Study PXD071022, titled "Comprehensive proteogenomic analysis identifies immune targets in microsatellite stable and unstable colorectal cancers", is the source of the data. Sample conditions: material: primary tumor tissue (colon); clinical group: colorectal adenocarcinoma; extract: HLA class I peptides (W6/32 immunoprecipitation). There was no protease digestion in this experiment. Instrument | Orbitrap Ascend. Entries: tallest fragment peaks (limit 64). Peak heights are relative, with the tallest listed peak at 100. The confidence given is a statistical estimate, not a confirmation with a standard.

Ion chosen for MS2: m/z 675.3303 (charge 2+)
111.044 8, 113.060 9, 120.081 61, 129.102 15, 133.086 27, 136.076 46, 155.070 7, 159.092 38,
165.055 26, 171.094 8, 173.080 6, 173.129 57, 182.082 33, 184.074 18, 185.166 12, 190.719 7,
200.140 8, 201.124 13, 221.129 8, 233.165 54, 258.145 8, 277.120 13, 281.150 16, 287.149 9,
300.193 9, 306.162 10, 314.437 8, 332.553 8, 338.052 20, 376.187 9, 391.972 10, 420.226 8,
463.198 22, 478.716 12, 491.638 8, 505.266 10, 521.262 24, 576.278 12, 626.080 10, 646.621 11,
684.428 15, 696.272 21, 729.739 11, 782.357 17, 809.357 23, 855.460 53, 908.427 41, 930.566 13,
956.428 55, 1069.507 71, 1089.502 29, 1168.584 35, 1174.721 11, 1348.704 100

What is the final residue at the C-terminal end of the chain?
Tyrosine, symbol Y.

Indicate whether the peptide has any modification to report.
No, nothing to report.

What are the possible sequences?
LFWEQHDLVY
Estimated probability: 0.98
Other possibilities: none found

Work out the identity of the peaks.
{"182.082": "y1", "281.150": "y2", "1089.502": "y8", "576.278": "b4", "956.428": "b7", "478.716": "b7++", "1069.507": "b8", "1168.584": "b9", "233.165": "a2", "463.198": "int FWE", "120.081": "immonium F", "136.076": "immonium Y", "159.092": "immonium W"}